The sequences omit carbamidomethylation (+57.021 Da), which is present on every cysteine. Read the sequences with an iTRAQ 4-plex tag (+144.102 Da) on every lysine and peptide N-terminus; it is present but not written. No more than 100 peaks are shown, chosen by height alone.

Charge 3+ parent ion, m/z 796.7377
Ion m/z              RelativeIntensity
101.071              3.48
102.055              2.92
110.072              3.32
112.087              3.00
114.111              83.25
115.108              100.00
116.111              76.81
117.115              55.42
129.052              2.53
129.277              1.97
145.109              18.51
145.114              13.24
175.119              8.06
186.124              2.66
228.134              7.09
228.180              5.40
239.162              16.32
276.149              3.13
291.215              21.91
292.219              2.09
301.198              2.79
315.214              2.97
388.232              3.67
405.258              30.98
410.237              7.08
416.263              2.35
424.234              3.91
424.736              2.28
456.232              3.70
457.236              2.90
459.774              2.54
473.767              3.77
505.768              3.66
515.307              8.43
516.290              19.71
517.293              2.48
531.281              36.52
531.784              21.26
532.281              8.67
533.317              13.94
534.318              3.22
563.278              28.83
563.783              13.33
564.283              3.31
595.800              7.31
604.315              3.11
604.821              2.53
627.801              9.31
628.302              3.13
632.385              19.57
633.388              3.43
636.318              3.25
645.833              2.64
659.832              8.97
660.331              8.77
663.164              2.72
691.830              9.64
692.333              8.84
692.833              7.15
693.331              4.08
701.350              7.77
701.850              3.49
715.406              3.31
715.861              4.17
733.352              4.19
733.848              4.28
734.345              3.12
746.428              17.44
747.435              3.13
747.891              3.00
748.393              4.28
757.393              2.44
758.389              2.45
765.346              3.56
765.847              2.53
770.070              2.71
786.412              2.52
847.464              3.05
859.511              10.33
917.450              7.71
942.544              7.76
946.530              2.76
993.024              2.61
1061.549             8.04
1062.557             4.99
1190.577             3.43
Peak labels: {"291.22": "y1", "405.26": "y2", "533.32": "y3", "632.39": "y4", "746.43": "y5", "859.51": "y6", "276.15": "b1", "456.23": "b5++", "505.77": "b6++", "563.28": "b7++", "627.80": "b8++", "691.83": "b9++", "765.35": "b10++", "388.23": "y2-NH3", "515.31": "y3-H2O", "516.29": "y3-NH3", "942.54": "y7-CH4SO", "847.46": "b5-CH4SO", "946.53": "b6-CH4SO", "1061.55": "b7-CH4SO", "228.13": "int(LN)", "636.32": "int(SM[+15.9949]KE)", "101.07": "Q immonium", "102.06": "E immonium", "145.11": "whole tag", "114.11": "reporter ion", "115.11": "reporter ion", "116.11": "reporter ion", "117.12": "reporter ion", "292.22": "y1 iso1", "517.29": "y3-NH3 iso1", "534.32": "y3 iso1", "563.78": "b7++ iso1", "564.28": "b7++ iso2", "628.30": "b8++ iso1", "633.39": "y4 iso1", "692.33": "b9++ iso1", "692.83": "b9++ iso2", "693.33": "b9++ iso3", "747.44": "y5 iso1", "765.85": "b10++ iso1", "1062.56": "b7-CH4SO iso1"}
ID: MSM[+15.9949]KEVDEQM[+15.9949]LNVQNK (60%); M[+15.9949]SMKEVDEQM[+15.9949]LNVQNK (35%)
The doubt is over which residue is modified.

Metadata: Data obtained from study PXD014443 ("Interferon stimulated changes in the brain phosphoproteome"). Sample: Mus musculus. Experimental condition: material: primary astrocytes; extract: singly phosphorylated peptides; fraction: 2. Cleavage enzyme: trypsin. The mass spectrometer used for acquisition was Q Exactive.